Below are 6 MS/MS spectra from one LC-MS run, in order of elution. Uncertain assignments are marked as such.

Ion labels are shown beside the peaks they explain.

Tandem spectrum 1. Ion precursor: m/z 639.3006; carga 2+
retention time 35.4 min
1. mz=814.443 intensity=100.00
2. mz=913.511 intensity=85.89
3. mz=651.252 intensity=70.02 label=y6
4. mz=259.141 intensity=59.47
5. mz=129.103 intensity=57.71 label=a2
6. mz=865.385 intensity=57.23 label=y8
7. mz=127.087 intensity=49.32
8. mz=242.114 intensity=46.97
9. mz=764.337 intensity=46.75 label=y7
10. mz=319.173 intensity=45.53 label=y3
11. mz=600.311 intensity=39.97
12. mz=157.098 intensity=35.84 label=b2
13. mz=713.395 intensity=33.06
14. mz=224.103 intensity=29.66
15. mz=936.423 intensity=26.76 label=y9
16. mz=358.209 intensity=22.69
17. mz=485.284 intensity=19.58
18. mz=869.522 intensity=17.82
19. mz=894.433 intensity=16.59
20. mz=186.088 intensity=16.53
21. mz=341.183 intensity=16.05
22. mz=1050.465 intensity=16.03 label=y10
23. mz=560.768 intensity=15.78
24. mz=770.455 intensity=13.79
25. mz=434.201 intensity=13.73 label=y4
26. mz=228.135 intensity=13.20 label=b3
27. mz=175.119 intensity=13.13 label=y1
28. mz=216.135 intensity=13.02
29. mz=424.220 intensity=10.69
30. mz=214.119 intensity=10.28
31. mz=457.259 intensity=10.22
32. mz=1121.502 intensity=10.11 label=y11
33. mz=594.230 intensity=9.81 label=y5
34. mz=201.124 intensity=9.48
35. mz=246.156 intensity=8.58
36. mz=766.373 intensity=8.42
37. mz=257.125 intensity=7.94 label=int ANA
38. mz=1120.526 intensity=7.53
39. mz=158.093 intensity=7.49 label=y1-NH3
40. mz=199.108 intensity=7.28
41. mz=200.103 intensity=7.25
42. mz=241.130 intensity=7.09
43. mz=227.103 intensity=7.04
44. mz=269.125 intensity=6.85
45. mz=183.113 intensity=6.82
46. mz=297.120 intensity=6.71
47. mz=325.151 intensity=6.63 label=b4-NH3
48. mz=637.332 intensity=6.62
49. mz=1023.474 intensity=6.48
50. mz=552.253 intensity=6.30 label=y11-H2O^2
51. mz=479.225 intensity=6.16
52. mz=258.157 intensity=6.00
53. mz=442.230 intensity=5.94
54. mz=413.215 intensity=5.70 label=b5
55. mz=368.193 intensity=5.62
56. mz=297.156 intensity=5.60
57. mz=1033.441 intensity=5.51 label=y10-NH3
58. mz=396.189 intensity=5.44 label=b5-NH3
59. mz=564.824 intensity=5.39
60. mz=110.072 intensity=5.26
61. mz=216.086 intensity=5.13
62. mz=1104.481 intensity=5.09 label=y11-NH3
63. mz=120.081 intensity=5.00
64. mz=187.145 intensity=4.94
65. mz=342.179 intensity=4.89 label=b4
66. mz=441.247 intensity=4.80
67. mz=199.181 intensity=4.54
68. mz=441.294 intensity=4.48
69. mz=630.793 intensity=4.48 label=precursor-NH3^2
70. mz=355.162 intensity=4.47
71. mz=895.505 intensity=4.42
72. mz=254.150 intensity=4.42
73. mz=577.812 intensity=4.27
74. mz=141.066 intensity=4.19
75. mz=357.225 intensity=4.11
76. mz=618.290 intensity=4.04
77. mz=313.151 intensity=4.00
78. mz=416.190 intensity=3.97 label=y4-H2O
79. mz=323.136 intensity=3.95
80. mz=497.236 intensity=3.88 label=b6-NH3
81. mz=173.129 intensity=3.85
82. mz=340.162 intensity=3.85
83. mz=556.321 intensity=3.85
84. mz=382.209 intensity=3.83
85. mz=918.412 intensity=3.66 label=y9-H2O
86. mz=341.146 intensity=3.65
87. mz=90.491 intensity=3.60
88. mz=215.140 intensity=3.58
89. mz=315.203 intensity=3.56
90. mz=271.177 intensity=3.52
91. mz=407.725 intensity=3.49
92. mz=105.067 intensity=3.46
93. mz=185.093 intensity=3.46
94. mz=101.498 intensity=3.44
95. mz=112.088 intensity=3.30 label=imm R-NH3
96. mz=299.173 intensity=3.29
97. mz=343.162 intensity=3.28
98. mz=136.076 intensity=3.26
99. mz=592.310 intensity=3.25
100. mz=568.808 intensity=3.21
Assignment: GVANATLGC(+57.02)N(+0.98)GSR, probability 0.99
Calculated mass: 1276.5830 Da

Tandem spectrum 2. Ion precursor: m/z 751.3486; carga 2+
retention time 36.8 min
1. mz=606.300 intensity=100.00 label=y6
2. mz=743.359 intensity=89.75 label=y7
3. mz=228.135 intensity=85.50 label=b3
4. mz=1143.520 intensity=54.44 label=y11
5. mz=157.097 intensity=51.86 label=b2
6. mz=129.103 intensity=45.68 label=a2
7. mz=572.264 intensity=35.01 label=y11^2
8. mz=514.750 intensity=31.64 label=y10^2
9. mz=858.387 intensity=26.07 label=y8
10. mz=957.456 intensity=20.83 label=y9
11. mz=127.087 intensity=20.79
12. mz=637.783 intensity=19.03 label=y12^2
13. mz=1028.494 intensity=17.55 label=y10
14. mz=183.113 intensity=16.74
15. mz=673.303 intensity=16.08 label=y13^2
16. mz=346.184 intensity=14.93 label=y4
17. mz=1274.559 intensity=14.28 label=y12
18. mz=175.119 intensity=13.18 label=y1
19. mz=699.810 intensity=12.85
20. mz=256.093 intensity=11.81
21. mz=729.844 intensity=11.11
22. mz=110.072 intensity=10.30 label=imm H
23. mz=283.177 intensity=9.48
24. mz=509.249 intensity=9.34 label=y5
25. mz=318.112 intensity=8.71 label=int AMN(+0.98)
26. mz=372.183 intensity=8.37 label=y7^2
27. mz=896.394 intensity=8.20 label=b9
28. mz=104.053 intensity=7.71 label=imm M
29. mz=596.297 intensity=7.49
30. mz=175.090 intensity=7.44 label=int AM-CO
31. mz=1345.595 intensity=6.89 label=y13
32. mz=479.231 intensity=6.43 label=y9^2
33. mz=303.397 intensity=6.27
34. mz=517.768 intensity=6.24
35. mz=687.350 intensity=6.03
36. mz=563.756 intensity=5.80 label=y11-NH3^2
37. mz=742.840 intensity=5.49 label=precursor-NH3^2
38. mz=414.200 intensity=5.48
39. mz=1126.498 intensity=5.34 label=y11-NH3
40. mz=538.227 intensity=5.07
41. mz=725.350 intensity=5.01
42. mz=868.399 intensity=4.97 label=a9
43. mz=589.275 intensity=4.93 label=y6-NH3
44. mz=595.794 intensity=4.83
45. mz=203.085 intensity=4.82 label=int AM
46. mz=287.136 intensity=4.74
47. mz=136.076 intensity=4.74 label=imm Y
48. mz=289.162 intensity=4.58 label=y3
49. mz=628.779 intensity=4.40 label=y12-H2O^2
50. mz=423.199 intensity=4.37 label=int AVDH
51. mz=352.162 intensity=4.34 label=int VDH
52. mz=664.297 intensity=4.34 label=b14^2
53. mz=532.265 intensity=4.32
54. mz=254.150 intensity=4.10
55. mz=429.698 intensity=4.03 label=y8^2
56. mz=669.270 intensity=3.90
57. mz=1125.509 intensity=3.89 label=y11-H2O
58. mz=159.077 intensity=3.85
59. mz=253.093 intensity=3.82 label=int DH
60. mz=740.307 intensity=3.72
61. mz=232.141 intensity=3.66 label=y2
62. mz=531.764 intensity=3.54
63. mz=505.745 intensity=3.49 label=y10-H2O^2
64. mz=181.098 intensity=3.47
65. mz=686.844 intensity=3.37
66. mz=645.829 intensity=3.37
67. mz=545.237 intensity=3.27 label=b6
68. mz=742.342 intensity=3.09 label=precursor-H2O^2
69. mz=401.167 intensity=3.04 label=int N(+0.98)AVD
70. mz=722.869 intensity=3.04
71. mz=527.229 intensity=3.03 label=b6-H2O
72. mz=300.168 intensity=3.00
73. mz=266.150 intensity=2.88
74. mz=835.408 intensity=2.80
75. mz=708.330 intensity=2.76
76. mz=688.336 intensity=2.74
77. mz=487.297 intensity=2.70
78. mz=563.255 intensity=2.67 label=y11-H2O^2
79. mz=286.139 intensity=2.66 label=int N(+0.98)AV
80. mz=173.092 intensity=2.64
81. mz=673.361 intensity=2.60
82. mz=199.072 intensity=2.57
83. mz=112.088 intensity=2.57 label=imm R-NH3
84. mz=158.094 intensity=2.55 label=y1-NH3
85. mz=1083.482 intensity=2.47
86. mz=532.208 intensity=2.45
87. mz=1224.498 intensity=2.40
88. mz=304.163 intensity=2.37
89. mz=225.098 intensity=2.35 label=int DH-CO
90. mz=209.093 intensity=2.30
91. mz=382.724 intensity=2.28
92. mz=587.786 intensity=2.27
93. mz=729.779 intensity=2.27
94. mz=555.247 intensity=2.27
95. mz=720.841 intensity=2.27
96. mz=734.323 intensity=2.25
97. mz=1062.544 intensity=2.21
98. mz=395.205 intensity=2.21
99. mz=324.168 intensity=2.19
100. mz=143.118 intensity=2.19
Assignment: GVAMN(+0.98)AVDHPYGGGR, probability 0.99
Calculated mass: 1500.6780 Da

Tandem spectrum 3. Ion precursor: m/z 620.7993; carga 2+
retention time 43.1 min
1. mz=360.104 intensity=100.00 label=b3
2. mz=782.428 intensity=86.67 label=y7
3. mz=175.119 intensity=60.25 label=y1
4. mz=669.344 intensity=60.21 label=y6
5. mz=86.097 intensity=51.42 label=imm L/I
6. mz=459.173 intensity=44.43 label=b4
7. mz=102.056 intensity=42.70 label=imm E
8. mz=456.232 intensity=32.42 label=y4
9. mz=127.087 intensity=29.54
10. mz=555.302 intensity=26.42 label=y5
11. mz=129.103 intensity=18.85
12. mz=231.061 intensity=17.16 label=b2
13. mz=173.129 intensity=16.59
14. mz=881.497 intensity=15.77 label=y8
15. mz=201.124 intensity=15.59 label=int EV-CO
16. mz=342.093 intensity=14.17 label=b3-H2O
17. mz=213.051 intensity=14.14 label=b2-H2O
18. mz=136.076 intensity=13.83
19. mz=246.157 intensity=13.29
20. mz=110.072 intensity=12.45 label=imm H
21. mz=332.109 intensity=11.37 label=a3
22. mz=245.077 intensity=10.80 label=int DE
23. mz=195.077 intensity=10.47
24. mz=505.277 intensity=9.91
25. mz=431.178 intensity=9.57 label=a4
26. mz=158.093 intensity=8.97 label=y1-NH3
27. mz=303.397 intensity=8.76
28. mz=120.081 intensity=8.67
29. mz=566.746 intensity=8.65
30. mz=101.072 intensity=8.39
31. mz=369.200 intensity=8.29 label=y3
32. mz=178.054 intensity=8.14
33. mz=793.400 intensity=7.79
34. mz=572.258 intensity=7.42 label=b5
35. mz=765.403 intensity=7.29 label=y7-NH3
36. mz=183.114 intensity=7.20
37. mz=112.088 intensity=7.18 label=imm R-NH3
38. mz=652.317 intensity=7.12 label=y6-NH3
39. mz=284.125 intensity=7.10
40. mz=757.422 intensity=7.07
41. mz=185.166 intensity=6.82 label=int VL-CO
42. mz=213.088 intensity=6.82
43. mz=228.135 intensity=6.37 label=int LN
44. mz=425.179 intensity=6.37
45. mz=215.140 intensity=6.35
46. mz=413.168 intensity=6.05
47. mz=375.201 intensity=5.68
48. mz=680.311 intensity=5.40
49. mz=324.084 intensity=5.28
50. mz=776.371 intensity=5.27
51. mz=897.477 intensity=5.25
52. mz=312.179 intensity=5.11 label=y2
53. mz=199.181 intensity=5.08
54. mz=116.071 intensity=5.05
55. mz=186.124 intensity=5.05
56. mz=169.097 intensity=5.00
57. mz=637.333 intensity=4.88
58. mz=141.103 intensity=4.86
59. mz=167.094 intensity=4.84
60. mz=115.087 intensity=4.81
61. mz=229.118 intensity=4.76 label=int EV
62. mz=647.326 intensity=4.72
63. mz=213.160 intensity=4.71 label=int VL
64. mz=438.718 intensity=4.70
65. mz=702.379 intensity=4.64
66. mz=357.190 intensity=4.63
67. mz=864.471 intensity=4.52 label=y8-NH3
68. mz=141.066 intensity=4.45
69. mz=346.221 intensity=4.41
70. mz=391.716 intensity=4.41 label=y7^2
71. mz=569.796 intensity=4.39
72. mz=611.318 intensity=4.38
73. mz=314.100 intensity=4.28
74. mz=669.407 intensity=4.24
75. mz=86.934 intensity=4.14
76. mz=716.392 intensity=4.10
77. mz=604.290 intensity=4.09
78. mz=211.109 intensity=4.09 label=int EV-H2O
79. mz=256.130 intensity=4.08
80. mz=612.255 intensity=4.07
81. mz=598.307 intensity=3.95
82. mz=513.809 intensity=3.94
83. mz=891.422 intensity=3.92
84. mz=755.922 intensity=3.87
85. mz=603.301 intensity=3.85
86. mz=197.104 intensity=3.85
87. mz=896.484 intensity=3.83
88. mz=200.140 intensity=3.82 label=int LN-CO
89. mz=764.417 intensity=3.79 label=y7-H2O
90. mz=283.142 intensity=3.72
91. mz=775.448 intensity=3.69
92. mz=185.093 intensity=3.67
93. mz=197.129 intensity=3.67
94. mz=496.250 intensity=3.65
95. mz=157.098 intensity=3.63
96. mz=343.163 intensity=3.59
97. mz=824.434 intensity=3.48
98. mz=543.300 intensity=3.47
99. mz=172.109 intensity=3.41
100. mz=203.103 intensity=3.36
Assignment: (+27.99)-SDEVLNVSGHR, probability 0.85
Calculated mass: 1239.5844 Da

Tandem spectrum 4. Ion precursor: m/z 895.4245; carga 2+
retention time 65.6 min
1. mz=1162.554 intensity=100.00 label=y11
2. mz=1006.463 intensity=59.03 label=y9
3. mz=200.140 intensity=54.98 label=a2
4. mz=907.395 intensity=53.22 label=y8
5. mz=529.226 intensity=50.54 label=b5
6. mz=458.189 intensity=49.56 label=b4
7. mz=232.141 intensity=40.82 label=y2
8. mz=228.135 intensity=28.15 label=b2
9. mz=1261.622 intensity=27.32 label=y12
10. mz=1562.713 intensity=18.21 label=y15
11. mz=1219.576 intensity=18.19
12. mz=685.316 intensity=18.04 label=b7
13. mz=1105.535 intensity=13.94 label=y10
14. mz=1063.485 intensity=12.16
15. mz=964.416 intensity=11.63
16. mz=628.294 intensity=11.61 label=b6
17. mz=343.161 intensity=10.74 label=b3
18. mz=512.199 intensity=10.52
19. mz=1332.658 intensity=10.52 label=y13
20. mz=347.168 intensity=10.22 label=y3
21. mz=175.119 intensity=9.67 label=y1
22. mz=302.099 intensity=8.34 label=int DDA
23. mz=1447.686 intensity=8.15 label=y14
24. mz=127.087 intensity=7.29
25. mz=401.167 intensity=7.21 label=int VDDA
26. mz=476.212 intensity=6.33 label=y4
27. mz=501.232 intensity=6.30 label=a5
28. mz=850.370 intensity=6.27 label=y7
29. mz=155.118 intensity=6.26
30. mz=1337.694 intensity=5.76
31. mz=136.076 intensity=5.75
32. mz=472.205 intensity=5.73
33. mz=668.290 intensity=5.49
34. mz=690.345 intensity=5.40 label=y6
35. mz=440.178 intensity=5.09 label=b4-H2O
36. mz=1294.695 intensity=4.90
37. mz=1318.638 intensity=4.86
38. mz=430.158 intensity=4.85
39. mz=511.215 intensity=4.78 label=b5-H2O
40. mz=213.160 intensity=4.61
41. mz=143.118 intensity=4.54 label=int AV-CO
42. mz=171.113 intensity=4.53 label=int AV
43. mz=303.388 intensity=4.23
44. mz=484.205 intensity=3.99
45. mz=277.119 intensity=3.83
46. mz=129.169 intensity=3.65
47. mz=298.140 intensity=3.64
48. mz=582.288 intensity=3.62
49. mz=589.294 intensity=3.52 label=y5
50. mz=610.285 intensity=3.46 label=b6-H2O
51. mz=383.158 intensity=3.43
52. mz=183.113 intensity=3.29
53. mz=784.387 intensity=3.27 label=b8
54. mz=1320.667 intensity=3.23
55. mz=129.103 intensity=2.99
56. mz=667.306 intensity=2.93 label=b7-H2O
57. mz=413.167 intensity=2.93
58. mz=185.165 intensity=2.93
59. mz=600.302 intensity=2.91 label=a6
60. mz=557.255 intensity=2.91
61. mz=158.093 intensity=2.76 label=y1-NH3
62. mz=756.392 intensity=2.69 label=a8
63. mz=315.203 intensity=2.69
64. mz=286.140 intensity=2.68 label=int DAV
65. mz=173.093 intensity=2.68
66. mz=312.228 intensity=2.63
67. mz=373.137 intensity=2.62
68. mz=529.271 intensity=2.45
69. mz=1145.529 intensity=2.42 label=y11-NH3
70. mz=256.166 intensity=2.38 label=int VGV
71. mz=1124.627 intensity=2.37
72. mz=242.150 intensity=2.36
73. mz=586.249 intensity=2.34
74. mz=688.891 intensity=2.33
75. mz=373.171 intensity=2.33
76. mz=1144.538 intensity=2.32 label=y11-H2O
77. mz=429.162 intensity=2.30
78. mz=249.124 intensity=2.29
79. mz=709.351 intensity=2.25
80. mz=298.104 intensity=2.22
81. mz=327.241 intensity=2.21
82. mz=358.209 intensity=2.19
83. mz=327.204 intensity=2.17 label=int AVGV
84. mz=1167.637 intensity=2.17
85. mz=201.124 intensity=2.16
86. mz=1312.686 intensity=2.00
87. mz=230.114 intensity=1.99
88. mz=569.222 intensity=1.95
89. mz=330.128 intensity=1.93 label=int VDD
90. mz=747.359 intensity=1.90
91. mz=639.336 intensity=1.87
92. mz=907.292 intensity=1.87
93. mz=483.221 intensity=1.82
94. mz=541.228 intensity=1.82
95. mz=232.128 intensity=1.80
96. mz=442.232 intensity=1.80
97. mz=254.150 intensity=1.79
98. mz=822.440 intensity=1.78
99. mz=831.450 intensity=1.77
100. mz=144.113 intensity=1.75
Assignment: (+57.02)-AVDDAVGVVGC(+57.02)TIEDGR, probability 0.50

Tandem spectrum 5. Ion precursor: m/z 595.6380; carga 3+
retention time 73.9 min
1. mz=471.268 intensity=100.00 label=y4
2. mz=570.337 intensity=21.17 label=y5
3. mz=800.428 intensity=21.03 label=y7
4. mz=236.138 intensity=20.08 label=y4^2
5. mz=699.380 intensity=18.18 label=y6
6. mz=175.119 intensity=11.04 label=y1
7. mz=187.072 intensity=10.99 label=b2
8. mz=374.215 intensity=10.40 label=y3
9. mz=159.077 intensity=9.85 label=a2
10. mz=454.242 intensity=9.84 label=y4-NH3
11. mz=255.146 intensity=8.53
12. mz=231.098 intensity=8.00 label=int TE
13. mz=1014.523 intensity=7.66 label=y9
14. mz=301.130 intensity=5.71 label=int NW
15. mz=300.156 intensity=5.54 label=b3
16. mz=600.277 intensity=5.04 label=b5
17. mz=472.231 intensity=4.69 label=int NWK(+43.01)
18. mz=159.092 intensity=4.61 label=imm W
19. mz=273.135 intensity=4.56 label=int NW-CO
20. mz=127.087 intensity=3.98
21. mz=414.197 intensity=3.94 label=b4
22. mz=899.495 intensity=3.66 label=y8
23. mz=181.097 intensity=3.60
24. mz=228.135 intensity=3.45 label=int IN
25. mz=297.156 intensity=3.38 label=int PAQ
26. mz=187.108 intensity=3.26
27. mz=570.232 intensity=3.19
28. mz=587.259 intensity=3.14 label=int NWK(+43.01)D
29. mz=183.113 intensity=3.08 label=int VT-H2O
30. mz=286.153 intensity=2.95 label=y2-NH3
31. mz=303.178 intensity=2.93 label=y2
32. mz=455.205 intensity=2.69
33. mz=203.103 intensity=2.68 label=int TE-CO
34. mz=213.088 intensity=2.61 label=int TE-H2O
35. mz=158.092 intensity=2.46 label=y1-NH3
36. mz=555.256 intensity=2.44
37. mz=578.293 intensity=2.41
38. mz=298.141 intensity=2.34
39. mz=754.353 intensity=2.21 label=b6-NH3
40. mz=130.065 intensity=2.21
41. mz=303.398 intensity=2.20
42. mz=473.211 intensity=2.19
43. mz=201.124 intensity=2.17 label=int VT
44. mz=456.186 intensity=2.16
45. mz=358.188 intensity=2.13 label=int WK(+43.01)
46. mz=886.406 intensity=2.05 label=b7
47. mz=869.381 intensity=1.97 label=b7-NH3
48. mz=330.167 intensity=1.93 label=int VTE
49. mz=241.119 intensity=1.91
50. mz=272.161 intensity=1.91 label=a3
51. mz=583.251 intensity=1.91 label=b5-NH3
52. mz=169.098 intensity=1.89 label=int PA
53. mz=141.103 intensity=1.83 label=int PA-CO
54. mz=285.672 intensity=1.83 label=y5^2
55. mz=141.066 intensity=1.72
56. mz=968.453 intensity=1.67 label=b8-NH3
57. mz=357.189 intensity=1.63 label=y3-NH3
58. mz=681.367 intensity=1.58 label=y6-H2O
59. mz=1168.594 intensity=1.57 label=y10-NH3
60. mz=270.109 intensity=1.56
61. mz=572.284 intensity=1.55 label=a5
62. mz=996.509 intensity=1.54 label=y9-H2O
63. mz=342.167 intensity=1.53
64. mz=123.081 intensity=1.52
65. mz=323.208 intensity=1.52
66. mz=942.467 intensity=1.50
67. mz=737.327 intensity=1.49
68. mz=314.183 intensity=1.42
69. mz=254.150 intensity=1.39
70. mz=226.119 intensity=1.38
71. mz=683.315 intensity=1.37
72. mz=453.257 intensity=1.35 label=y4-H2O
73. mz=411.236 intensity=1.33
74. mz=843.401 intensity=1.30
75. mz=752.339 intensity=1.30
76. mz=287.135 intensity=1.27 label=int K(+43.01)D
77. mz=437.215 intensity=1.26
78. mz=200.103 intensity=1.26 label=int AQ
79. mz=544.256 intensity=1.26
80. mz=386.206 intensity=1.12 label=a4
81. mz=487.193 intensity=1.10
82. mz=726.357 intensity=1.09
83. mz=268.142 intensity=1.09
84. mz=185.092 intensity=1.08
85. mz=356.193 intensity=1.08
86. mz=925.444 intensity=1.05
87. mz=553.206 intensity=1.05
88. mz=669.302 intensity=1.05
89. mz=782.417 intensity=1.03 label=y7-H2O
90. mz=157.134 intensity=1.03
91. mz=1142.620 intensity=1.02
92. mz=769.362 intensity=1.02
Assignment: DAINWK(+43.01)DVTEVPAQR, probability 0.90
Calculated mass: 1783.8853 Da

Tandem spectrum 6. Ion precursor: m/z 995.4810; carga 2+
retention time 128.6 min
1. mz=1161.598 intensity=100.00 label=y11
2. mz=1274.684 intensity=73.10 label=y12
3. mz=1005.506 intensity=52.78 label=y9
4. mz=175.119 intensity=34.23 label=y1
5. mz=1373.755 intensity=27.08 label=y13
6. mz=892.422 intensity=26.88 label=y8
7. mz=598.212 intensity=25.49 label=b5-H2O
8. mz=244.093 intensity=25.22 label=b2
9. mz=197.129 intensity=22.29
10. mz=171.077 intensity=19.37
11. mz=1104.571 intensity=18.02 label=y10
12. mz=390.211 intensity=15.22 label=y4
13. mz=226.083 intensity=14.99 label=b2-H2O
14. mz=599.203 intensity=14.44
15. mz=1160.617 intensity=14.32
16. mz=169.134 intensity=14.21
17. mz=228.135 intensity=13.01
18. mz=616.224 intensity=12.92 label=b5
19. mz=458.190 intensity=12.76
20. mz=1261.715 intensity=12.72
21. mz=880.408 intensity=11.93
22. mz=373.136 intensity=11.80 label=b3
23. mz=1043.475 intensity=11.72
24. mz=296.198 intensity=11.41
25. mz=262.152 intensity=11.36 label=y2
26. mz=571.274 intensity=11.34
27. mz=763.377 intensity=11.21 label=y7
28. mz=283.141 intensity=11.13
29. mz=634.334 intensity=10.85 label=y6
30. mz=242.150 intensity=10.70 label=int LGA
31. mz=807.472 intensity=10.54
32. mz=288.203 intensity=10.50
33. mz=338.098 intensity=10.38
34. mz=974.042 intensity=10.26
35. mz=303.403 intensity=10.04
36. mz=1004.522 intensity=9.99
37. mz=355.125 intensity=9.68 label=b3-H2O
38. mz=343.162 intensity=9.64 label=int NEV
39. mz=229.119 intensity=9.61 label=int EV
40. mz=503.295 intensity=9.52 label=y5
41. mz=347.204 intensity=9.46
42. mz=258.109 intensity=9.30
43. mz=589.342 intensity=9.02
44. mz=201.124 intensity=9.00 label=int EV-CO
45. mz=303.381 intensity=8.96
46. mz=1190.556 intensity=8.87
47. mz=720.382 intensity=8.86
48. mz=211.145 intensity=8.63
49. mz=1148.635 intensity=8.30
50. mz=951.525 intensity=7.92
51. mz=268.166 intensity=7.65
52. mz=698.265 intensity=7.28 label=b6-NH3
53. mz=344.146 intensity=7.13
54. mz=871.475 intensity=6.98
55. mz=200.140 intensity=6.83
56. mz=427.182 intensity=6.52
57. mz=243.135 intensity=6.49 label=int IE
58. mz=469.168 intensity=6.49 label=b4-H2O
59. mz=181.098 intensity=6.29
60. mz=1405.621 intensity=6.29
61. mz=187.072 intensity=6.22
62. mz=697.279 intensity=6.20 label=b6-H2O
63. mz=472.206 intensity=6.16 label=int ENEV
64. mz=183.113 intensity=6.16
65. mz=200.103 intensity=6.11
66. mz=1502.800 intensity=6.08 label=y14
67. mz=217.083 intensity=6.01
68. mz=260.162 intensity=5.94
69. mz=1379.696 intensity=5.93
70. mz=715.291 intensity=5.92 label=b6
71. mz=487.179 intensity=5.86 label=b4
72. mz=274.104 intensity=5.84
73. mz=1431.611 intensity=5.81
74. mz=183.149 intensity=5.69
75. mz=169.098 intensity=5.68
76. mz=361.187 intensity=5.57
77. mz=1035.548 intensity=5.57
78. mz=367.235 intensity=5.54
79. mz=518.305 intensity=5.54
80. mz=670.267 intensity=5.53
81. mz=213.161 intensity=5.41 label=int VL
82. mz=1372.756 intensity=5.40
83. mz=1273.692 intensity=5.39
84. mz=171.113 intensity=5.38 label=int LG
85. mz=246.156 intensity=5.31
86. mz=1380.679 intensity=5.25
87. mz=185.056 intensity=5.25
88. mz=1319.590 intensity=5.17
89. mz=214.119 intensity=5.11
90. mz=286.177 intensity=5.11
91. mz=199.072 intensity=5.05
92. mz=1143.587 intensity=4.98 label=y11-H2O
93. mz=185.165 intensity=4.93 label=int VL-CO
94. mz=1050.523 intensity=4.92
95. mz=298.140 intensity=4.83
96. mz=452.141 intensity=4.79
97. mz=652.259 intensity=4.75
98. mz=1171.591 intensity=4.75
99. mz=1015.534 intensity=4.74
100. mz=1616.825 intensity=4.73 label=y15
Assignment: ENENEVLGVIEQ(+0.98)MLGASR as its M+1 isotope, probability 0.90
Calculated mass: 1987.9521 Da

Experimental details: The specimen is from Methanococcus maripaludis. Recorded for this sample: strain: JJ (DSM 2067); genome: CP026606; material: cells; medium: McSe medium. The enzyme used for digestion was trypsin. Fragmentation by HCD; spectra measured on Q Exactive.